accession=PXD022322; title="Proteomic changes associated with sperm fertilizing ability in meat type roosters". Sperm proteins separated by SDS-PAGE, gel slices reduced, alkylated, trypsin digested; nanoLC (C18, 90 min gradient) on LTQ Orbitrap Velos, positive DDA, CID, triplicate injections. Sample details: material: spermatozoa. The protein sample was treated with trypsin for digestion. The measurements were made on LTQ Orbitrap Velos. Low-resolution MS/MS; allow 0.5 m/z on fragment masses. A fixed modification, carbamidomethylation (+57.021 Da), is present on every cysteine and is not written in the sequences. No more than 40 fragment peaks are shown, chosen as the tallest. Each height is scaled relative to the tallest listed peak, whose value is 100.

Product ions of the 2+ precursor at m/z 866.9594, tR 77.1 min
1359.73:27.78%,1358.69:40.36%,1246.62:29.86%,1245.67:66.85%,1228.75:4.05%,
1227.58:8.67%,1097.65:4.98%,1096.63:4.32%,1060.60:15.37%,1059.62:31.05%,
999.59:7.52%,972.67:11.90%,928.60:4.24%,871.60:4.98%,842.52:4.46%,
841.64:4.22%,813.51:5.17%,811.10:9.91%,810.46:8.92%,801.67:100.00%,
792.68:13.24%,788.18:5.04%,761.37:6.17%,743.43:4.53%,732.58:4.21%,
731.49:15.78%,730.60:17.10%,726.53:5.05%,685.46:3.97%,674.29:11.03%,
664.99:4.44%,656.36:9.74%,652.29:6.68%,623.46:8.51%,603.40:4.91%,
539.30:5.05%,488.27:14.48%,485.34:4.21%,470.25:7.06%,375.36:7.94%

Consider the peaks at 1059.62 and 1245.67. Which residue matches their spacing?
Spacing 186.05 -> tryptophan (W), residue mass 186.08.

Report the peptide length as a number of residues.
15 residues long.

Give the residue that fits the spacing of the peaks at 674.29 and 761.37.
Difference 87.08, in line with serine (S) (residue mass 87.03).

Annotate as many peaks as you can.
603.40 is y5; 731.49 is y6 +K; 972.67 is y8 +IQ; 1059.62 is y9 +S; 1245.67 is y10 +W; 730.60 is y12^2 +TL; 788.18 is y13^2 +D; 674.29 is b6; 761.37 is b7 +S; 801.67 is b14^2; 841.64 is y7-H2O; 842.52 is y7-NH3; 470.25 is b5-H2O; 656.36 is b6-H2O; 743.43 is b7-H2O; 1227.58 is b11-H2O; 488.27 is b5 or y4; 623.46 is y10^2 or b11^2; 1358.69 is b12 or y11; 732.58 is y6 M+1; 1060.60 is y9 M+1; 1246.62 is y10 M+1

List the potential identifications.
SADTLWSIQKDLKDL
Reliability: 0.99

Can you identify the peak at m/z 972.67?
Assignment for m/z 972.67: y8, i.e. the last 8 residues (IQKDLKDL), charge 1+.

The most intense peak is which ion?
mz=801.67; ion=b14^2; description=the first 14 residues (SADTLWSIQKDLKD), charge 2+